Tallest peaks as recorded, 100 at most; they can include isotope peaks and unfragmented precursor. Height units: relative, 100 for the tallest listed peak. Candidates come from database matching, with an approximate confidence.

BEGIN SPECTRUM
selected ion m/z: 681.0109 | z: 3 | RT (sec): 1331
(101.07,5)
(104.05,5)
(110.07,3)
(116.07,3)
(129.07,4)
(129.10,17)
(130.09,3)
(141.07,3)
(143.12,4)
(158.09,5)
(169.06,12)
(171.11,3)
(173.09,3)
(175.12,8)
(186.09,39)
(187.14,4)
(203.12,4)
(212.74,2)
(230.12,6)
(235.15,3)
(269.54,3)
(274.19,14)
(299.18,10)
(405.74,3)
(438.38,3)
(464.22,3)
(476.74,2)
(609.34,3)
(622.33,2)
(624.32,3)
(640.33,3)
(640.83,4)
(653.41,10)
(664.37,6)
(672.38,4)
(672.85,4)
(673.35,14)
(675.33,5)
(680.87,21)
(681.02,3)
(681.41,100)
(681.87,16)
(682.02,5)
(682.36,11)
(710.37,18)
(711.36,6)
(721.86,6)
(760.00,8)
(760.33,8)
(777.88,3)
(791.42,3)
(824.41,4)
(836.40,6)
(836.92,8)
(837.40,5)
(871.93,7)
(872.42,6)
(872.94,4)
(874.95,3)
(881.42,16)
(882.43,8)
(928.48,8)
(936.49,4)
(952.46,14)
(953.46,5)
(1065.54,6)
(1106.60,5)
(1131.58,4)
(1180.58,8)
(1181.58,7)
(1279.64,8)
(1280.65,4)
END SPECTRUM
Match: GQIATQYVDLAGNPSHDVR
P(correct): 0.99
Modifications: none; Calculated mass: 2040.0025 Da; Precursor error: +4.1 ppm; Matched intensity: 43%; Precursor neutral mass: 2040.011 Da; Order not shown by the fragments: G1-Q2, T5-Q6, P14-D17
Identified fragments: 101.07 -> immonium Q, 110.07 -> immonium H, 129.07 -> int AG, 158.09 -> a2, 169.06 -> b2-NH3, 173.09 -> int AT, 175.12 -> y1, 186.09 -> b2, 230.12 -> int TQ, 274.19 -> y2, 299.18 -> b3, 464.22 -> int ATQY, 476.74 -> y9^2, 640.33 -> y12^2, 640.83 -> y12^2 iso1, 675.33 -> parent-NH3^3, 710.37 -> y6, 721.86 -> y13^2, 824.41 -> y7, 836.40 -> y15^2, 871.93 -> y16^2, 881.42 -> y8, 882.43 -> y8 iso1, 928.48 -> y17^2, 952.46 -> y9, 953.46 -> y9 iso1, 1065.54 -> y10, 1180.58 -> y11, 1181.58 -> y11 iso1, 1279.64 -> y12, 1280.65 -> y12 iso1

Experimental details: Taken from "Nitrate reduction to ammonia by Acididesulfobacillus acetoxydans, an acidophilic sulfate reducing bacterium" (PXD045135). Organism of origin: Acididesulfobacillus acetoxydans. Recorded for this sample: strain: DSM 29876; material: cells; medium: anoxic basal medium with glycerol and yeast extract; time: mid-exponential phase; treatment: nitrate as electron acceptor (20 mM nitrate). The enzyme used for digestion was trypsin. The spectra come from Orbitrap Exploris 480, and fragmentation was by HCD.